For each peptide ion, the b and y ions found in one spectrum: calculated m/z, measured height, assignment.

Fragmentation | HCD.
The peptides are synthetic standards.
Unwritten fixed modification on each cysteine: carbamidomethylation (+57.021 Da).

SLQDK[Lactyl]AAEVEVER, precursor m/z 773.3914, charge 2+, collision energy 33
m/z: 175.119 Int.: 1000 y1;
m/z: 201.123 Int.: 310 b2;
m/z: 403.230 Int.: 213 y3;
m/z: 532.273 Int.: 482 y4;
m/z: 609.304 Int.: 189 y10++;
m/z: 631.341 Int.: 189 y5;
m/z: 760.384 Int.: 923 y6;
m/z: 831.421 Int.: 582 y7;
m/z: 902.458 Int.: 729 y8;
m/z: 1102.574 Int.: 275 y9;
m/z: 1217.601 Int.: 372 y10

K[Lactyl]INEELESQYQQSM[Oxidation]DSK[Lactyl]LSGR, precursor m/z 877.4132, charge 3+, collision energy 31
m/z: 175.119 Int.: 406 y1;
m/z: 232.140 Int.: 567 y2;
m/z: 314.207 Int.: 287 b2;
m/z: 316.690 Int.: 32 y5++;
m/z: 319.172 Int.: 1000 y3;
m/z: 360.206 Int.: 12 y6++;
m/z: 428.250 Int.: 166 b3;
m/z: 432.257 Int.: 480 y4;
m/z: 464.735 Int.: 180 b7++;
m/z: 491.237 Int.: 26 y8++;
m/z: 534.753 Int.: 56 y9++;
m/z: 557.293 Int.: 194 b4;
m/z: 572.280 Int.: 387 b9++;
m/z: 632.373 Int.: 186 y5;
m/z: 653.812 Int.: 216 b10++;
m/z: 662.812 Int.: 71 y11++;
m/z: 686.336 Int.: 515 b5;
m/z: 719.405 Int.: 328 y6;
m/z: 744.343 Int.: 96 y12++;
m/z: 781.870 Int.: 74 b12++;
m/z: 799.420 Int.: 241 b6;
m/z: 808.373 Int.: 24 y13++;
m/z: 834.432 Int.: 520 y7;
m/z: 928.462 Int.: 222 b7;
m/z: 981.467 Int.: 272 y8;
m/z: 1015.494 Int.: 73 b8;
m/z: 1068.499 Int.: 569 y9;
m/z: 1143.553 Int.: 202 b9;
m/z: 1196.558 Int.: 250 y10;
m/z: 1306.616 Int.: 126 b10;
m/z: 1324.616 Int.: 96 y11;
m/z: 1487.679 Int.: 58 y12;
m/z: 1615.738 Int.: 30 y13

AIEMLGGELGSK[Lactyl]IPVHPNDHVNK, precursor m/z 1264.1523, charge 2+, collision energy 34
m/z: 147.113 Int.: 90 y1;
m/z: 185.128 Int.: 323 b2;
m/z: 261.156 Int.: 105 y2;
m/z: 314.171 Int.: 636 b3;
m/z: 360.224 Int.: 66 y3;
m/z: 445.212 Int.: 354 b4;
m/z: 497.283 Int.: 243 y4;
m/z: 558.296 Int.: 93 b5;
m/z: 801.381 Int.: 171 b8;
m/z: 823.406 Int.: 839 y7;
m/z: 960.465 Int.: 205 y8;
m/z: 1156.586 Int.: 1000 y10;
m/z: 1269.670 Int.: 82 y11;
m/z: 1613.839 Int.: 203 y14;
m/z: 1726.923 Int.: 102 y15

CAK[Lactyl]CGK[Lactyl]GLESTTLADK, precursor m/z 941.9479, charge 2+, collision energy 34
m/z: 147.113 Int.: 510 y1;
m/z: 262.140 Int.: 331 y2;
m/z: 333.177 Int.: 575 y3;
m/z: 446.261 Int.: 397 y4;
m/z: 547.309 Int.: 318 y5;
m/z: 735.388 Int.: 656 y7;
m/z: 864.431 Int.: 417 y8;
m/z: 1019.465 Int.: 257 b8;
m/z: 1034.536 Int.: 1000 y10;
m/z: 1291.674 Int.: 517 y12

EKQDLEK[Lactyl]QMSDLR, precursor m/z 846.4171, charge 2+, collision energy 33
m/z: 175.119 Int.: 363 y1;
m/z: 258.145 Int.: 174 b2;
m/z: 288.203 Int.: 37 y2;
m/z: 386.203 Int.: 203 b3;
m/z: 403.230 Int.: 56 y3;
m/z: 472.240 Int.: 122 b7++;
m/z: 539.763 Int.: 50 y8++;
m/z: 614.314 Int.: 135 b5;
m/z: 1078.520 Int.: 1000 y8;
m/z: 1289.604 Int.: 44 b10;
m/z: 1306.631 Int.: 509 y10;
m/z: 1434.689 Int.: 123 y11

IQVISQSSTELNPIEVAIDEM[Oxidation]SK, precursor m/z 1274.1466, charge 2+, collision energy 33
m/z: 147.113 Int.: 172 y1;
m/z: 242.150 Int.: 1000 b2;
m/z: 341.218 Int.: 597 b3;
m/z: 381.180 Int.: 131 y3;
m/z: 541.334 Int.: 134 b5;
m/z: 625.250 Int.: 343 y5;
m/z: 738.334 Int.: 570 y6;
m/z: 809.371 Int.: 259 y7;
m/z: 1247.619 Int.: 199 y11

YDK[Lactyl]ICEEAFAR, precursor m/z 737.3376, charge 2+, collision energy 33
m/z: 175.119 Int.: 255 y1;
m/z: 246.156 Int.: 89 y2;
m/z: 279.098 Int.: 92 b2;
m/z: 393.224 Int.: 96 y3;
m/z: 464.262 Int.: 230 y4;
m/z: 479.214 Int.: 1000 b3;
m/z: 592.298 Int.: 45 b4;
m/z: 593.304 Int.: 257 y5;
m/z: 722.347 Int.: 336 y6

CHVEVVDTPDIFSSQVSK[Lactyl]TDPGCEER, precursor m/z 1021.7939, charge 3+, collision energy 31
m/z: 175.119 Int.: 122 y1;
m/z: 298.097 Int.: 9 b2;
m/z: 304.162 Int.: 40 y2;
m/z: 431.672 Int.: 3 y7++;
m/z: 433.204 Int.: 42 y3;
m/z: 470.713 Int.: 5 b8++;
m/z: 526.208 Int.: 1 b4;
m/z: 576.753 Int.: 6 b10++;
m/z: 625.276 Int.: 23 b5;
m/z: 625.770 Int.: 15 y10++;
m/z: 650.256 Int.: 28 y5;
m/z: 739.333 Int.: 6 y12++;
m/z: 793.861 Int.: 3 b14++;
m/z: 839.372 Int.: 7 b7;
m/z: 857.891 Int.: 6 b15++;
m/z: 907.425 Int.: 2 b16++;
m/z: 950.941 Int.: 50 b17++;
m/z: 1013.955 Int.: 8 y17++;
m/z: 1037.472 Int.: 2 b9;
m/z: 1050.999 Int.: 1000 b18++;
m/z: 1062.481 Int.: 12 y18++;
m/z: 1113.005 Int.: 3 y19++;
m/z: 1152.499 Int.: 3 b10;
m/z: 1163.500 Int.: 3 y9;
m/z: 1207.563 Int.: 7 b21++;
m/z: 1236.073 Int.: 17 b22++;
m/z: 1316.089 Int.: 16 b23++;
m/z: 1334.108 Int.: 4 y23++;
m/z: 1380.610 Int.: 1 b24++

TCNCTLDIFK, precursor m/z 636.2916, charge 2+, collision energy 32
m/z: 147.113 Int.: 1000 y1;
m/z: 262.086 Int.: 999 b2;
m/z: 294.181 Int.: 657 y2;
m/z: 368.716 Int.: 11 y6++;
m/z: 376.129 Int.: 210 b3;
m/z: 407.265 Int.: 314 y3;
m/z: 505.752 Int.: 118 y8++;
m/z: 522.292 Int.: 413 y4;
m/z: 536.159 Int.: 69 b4;
m/z: 585.768 Int.: 224 y9++;
m/z: 635.376 Int.: 554 y5;
m/z: 736.424 Int.: 417 y6;
m/z: 896.455 Int.: 415 y7;
m/z: 1010.498 Int.: 778 y8;
m/z: 1170.528 Int.: 33 y9

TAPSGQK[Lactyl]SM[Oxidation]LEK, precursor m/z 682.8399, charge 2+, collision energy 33
m/z: 147.113 Int.: 419 y1;
m/z: 173.092 Int.: 125 b2;
m/z: 270.145 Int.: 43 b3;
m/z: 276.155 Int.: 344 y2;
m/z: 357.177 Int.: 1000 b4;
m/z: 414.198 Int.: 67 b5;
m/z: 829.405 Int.: 42 b8

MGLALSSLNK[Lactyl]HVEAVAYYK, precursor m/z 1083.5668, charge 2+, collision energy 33
m/z: 147.113 Int.: 402 y1;
m/z: 189.069 Int.: 377 b2;
m/z: 302.153 Int.: 1000 b3;
m/z: 310.176 Int.: 868 y2;
m/z: 373.190 Int.: 356 b4;
m/z: 473.239 Int.: 499 y3;
m/z: 544.277 Int.: 521 y4;
m/z: 714.382 Int.: 167 y6;
m/z: 843.425 Int.: 259 y7;
m/z: 1079.552 Int.: 436 y9

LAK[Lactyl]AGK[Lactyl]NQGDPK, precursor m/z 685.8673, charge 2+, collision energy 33
m/z: 147.113 Int.: 256 y1;
m/z: 185.128 Int.: 88 b2;
m/z: 244.166 Int.: 1000 y2;
m/z: 359.193 Int.: 37 y3;
m/z: 385.245 Int.: 623 b3;
m/z: 416.214 Int.: 75 y4;
m/z: 456.282 Int.: 54 b4;
m/z: 513.303 Int.: 32 b5;
m/z: 544.273 Int.: 67 y5;
m/z: 593.807 Int.: 85 y10++;
m/z: 629.325 Int.: 26 y11++;
m/z: 658.315 Int.: 141 y6;
m/z: 713.419 Int.: 35 b6;
m/z: 858.432 Int.: 59 y7;
m/z: 915.453 Int.: 514 y8;
m/z: 986.490 Int.: 672 y9;
m/z: 1127.569 Int.: 32 b10;
m/z: 1186.606 Int.: 112 y10;
m/z: 1257.643 Int.: 52 y11

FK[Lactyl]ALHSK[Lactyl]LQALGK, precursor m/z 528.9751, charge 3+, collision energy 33
m/z: 147.113 Int.: 521 y1;
m/z: 204.134 Int.: 1000 y2;
m/z: 317.218 Int.: 386 y3;
m/z: 335.190 Int.: 140 b5++;
m/z: 348.192 Int.: 396 b2;
m/z: 388.255 Int.: 345 y4;
m/z: 419.229 Int.: 274 b3;
m/z: 478.764 Int.: 317 b7++;
m/z: 516.314 Int.: 140 y5;
m/z: 527.306 Int.: 845 y9++;
m/z: 535.306 Int.: 127 b8++;
m/z: 583.848 Int.: 195 y10++;
m/z: 599.335 Int.: 312 b9++;
m/z: 619.367 Int.: 807 y11++;
m/z: 629.398 Int.: 388 y6;
m/z: 634.854 Int.: 135 b10++;
m/z: 669.372 Int.: 139 b5;
m/z: 719.425 Int.: 857 y12++;
m/z: 829.514 Int.: 160 y7;
m/z: 916.546 Int.: 607 y8;
m/z: 956.520 Int.: 102 b7;
m/z: 1053.605 Int.: 265 y9;
m/z: 1069.604 Int.: 305 b8;
m/z: 1197.663 Int.: 66 b9